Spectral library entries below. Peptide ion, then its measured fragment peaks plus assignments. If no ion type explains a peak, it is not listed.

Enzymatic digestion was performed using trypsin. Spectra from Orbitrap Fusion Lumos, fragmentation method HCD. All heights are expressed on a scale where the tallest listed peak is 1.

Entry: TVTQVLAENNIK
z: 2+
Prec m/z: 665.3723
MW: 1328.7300
Mass|intensity|annotation
173.13|0.76|a2
201.12|0.44|b2
329.18|0.20|int VTQ
412.22|0.14|b4-H2O
430.23|0.12|b4
488.28|0.17|y4
617.32|0.36|y5
688.36|0.65|y6
801.45|1.00|y7
900.51|0.70|y8
1011.55|0.12|y9-NH3
1028.57|0.13|y9
1129.62|0.52|y10
END
Probability: 99%